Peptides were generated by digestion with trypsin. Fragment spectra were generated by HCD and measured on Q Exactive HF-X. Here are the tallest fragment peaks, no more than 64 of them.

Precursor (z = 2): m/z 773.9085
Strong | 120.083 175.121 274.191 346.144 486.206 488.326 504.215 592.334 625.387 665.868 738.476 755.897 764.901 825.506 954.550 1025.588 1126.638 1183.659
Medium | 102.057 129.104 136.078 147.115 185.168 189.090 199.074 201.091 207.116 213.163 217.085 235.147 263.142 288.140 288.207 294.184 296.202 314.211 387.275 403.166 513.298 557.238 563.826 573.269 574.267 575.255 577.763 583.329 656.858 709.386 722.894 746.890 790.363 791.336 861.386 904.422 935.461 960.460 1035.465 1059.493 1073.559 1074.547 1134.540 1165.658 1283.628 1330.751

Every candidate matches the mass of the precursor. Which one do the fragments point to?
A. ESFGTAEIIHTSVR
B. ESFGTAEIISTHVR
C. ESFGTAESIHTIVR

The answer is C. Count of matched b and y ions: 12 for A, 12 for B and 17 for C.

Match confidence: confident
Fragment matches:
a1	102.057
imm F	120.083
y1	175.121
internal IV-CO	185.168
a2	189.090
b2-H2O	199.074
internal AE	201.091
internal IV	213.163
b2	217.085
y2	274.191
internal TIV-H2O	296.202
internal TIV	314.211
b3-H2O	346.144
y3	387.275
b4-H2O	403.166
y4	488.326
b5-H2O	504.215
y9(2+)	513.298
y10(2+)	563.826
b6-H2O	575.255
y11-H2O(2+)	583.329
y11(2+)	592.334
y5	625.387
y12-H2O(2+)	656.858
y12(2+)	665.868
y13(2+)	709.386
y6	738.476
p-H2O(2+)	764.901
b8-H2O	791.336
y7	825.506
b9-H2O	904.422
y8	954.550
y9	1025.588
b10	1059.493
y10	1126.638
y11-H2O	1165.658
y11	1183.659